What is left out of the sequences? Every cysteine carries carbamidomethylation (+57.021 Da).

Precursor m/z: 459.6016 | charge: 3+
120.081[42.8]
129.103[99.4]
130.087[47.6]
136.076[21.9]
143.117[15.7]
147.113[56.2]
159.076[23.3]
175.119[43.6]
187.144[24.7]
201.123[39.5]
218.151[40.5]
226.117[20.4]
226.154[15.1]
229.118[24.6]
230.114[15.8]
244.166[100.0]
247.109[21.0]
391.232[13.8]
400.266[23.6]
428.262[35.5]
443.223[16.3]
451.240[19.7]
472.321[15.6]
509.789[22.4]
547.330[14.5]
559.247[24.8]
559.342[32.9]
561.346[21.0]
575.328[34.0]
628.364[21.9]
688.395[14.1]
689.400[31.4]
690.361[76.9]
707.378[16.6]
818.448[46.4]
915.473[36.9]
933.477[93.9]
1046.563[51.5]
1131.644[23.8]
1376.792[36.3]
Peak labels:
y1 +K: 147.113
y2 +A: 218.151
y5 +DLI: 559.342
b4: 428.262
b5 +F: 575.328
b6 +D: 690.361
b7 +K: 818.448
b8 +D: 933.477
b9 +L: 1046.563
y1-H2O: 129.103
y1-NH3: 130.087
y2-NH3: 201.123
b8-H2O: 915.473
a4: 400.266
parent: 1376.792
internal DL: 229.118
immonium F: 120.081
Peptide call: TRGLFDKDLIAK [secure]
Modified residues: none
Chemical formula: C62H105N17O18
Calculated mass: 1375.7823 Da
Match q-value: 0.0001
Protein: Formate dehydrogenase (BJF96_g1329, A0AA44WQ41)

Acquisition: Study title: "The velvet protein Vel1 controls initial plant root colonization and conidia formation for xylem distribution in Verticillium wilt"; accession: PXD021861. Origin (species): Verticillium dahliae JR2. Experimental condition: strain: JR2; material: mycelium; medium: potato dextrose medium; time: 72 h growth; extract: GFP-Trap affinity pull-down. Protease used: trypsin. MS instrument: Q Exactive HF. Charge deconvolution was applied to those fragments whose charge was readable.